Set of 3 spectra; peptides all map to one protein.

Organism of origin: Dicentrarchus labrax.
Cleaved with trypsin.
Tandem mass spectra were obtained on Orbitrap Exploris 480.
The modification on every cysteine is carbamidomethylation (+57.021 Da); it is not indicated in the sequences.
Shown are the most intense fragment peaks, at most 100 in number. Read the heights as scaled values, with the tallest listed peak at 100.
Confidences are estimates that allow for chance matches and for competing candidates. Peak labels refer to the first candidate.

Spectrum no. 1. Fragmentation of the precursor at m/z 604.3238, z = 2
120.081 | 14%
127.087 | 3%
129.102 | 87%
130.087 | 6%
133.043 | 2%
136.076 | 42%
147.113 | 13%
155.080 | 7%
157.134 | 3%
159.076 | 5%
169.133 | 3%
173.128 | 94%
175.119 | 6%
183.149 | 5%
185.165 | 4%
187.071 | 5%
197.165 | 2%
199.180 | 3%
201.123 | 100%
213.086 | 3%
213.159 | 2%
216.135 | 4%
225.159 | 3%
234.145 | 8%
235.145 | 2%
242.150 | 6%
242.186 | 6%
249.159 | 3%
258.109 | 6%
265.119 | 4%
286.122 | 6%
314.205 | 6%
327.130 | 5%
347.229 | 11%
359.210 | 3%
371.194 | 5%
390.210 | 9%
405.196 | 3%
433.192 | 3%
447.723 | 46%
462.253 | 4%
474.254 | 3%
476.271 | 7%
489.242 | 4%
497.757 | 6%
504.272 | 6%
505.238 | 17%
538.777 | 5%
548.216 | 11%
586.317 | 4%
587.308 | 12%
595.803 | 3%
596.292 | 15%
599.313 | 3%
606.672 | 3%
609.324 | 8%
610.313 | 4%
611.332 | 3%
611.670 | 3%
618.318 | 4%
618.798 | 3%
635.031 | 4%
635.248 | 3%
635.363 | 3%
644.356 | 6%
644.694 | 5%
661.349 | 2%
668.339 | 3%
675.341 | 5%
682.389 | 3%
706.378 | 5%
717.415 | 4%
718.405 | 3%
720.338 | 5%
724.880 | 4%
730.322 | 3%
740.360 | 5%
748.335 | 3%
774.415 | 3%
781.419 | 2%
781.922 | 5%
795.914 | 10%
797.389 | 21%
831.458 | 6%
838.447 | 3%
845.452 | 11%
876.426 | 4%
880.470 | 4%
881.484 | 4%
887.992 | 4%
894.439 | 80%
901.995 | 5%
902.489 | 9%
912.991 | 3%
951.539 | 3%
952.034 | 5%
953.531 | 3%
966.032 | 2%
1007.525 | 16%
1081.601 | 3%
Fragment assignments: 120.081 imm F, 127.087 internal PG-CO, 129.102 y1-H2O, 130.087 y1-NH3, 147.113 y1, 155.080 internal PG, 173.128 a2, 185.165 internal VL-CO, 201.123 b2, 213.159 internal VL, 242.186 y2-H2O, 286.122 internal PGM, 314.205 b3, 347.229 y3, 433.192 internal PGMF, 447.723 y8²⁺, 462.253 y4, 548.216 internal PGMFD, 595.803 parent-NH3²⁺, 609.324 y5, 635.248 internal PGMFDS, 740.360 y6, 797.389 y7, 876.426 y8-H2O, 894.439 y8, 1007.525 y9
Leading candidate: TVLPGMFDSLK
Confidence: very high, 98%
Runners-up: -

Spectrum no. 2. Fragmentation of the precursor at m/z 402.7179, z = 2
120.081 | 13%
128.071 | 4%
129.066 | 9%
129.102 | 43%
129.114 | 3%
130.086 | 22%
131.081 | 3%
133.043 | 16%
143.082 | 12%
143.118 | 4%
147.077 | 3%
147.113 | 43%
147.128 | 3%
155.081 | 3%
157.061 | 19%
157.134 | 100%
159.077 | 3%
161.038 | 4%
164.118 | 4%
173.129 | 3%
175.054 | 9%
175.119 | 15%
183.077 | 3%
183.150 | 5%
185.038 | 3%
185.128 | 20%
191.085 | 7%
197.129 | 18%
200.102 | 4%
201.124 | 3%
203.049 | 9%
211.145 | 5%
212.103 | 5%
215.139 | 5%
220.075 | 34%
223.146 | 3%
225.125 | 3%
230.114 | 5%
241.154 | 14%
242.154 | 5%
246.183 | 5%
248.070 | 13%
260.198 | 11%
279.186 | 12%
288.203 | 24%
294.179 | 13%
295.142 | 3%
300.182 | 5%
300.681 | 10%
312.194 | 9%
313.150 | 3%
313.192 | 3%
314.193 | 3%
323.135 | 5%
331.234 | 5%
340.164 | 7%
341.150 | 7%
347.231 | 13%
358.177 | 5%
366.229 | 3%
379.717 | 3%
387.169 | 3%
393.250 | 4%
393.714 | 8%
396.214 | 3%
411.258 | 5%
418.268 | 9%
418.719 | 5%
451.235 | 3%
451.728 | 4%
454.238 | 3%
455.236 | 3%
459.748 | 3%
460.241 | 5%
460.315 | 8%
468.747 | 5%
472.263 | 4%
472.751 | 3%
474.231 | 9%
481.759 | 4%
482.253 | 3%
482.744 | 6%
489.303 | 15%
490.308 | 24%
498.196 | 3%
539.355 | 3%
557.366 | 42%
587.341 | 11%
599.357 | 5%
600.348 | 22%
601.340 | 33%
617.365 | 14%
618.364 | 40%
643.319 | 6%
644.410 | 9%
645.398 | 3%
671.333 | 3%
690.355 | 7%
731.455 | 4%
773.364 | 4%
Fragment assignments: 129.102 y1-H2O, 130.086 y1-NH3, 133.043 a1, 147.113 y1, 220.075 a2, 246.183 y2, 248.070 b2, 279.186 y5²⁺, 312.194 internal PLT, 314.193 y6-NH3²⁺, 347.231 y3, 393.714 parent-H2O²⁺, 411.258 internal PLTV, 460.315 y4, 539.355 y5-H2O, 557.366 y5, 644.410 y6
Leading candidate: CSPLTVK
Confidence: very high, 99%
Runners-up: -
Likely also present: ALQASALK (2+), giving 185.128 b2, 260.198 y2, 331.234 y3, 418.268 y4, 489.303 y5, 617.365 y6

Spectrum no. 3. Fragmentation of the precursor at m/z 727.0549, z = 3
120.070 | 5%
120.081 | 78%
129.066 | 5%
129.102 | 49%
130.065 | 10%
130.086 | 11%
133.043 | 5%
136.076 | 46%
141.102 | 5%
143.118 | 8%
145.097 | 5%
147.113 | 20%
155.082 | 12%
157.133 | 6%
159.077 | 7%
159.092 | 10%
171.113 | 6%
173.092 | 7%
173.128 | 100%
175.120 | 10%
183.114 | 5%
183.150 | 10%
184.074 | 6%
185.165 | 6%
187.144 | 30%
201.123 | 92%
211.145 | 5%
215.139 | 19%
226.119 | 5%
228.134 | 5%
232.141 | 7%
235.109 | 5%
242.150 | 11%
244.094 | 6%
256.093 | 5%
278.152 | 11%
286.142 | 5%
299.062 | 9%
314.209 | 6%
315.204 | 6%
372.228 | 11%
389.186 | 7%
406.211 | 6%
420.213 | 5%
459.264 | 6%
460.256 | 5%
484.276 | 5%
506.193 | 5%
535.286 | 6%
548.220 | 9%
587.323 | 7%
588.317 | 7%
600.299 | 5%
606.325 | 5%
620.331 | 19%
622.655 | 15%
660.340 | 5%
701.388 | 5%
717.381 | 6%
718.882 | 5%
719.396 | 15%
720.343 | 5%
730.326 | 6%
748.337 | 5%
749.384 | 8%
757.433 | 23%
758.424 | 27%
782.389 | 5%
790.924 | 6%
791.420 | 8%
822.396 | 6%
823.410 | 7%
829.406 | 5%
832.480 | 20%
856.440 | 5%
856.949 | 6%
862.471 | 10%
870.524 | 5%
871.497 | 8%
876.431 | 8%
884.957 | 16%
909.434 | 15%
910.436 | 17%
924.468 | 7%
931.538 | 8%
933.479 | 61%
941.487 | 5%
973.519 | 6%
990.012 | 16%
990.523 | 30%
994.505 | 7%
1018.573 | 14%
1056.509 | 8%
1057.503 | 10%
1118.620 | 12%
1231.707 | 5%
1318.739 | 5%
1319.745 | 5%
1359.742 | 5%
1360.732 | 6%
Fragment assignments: 120.081 imm F, 129.102 y1-H2O, 130.086 y1-NH3, 147.113 y1, 155.082 internal PG, 173.128 a2, 183.114 b2-H2O, 183.150 internal LP-CO, 187.144 internal TL-CO, 201.123 b2, 211.145 internal LP, 215.139 internal TL, 242.150 internal QL, 278.152 y2, 314.209 b3, 389.186 y3-NH3, 406.211 y3, 548.220 internal PGMFD, 622.655 y16³⁺, 717.381 y12²⁺, 749.384 y6, 790.924 y13²⁺, 791.420 y13²⁺ 13C, 856.440 y14²⁺, 856.949 y14²⁺ 13C, 862.471 y7, 876.431 y15-NH3²⁺, 884.957 y15²⁺, 924.468 y16-H2O²⁺, 933.479 y16²⁺, 990.012 y17²⁺, 990.523 y8, 1118.620 y9, 1231.707 y10, 1318.739 y11, 1319.745 y11 13C
Leading candidate: TVLPGMFDSLKQLETLQMK
Confidence: very high, 99%
Runners-up: -

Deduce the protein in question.
LRRCT domain-containing protein (A0A8P4KES8).

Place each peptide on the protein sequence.
TVLPGMFDSLK (142-152), TVLPGMFDSLKQLETLQMK (142-160), CSPLTVK (457-463).

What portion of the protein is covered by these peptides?
5% (26 of 494 residues).